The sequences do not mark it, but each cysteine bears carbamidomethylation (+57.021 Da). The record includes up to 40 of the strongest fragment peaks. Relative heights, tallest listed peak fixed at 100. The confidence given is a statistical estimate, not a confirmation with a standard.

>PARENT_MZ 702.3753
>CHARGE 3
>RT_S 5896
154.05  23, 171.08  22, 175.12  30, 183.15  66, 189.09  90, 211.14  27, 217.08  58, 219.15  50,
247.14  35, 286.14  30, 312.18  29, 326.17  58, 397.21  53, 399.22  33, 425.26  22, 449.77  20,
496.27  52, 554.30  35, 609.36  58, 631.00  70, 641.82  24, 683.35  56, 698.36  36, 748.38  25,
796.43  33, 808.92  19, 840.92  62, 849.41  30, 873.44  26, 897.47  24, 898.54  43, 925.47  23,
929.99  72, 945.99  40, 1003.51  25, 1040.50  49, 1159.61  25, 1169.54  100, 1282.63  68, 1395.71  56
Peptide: VFLENVIRDAVTYTEHAK
Confidence: 90%
Calculated monoisotopic mass: 2104.0953 Da
Cleavages seen: 5 of 17
Precursor neutral mass: 2104.104 Da
Interpreted peaks:
a2: 219.15
b2: 247.14
y14++: 808.92
y7: 849.41
y15++: 873.44
y16++: 929.99
y17++: 1003.51
Probable co-eluting peptide: SEPLDAVLIEDELEELHR, 3+, precursor 703.02. Ions: y1 175.12, b2 217.08, y2 312.18, y3 425.26, y4 554.30, y5 683.35, y6 796.43, y7 925.47, y8 1040.50, y9 1169.54, y10 1282.63, y11 1395.71

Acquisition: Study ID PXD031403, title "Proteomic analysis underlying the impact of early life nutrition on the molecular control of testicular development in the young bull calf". Sample organism: Bos taurus. Experimental condition: material: testes parenchyma. Protein cleavage by trypsin. Instrument used: Q Exactive. Fragmentation used: HCD.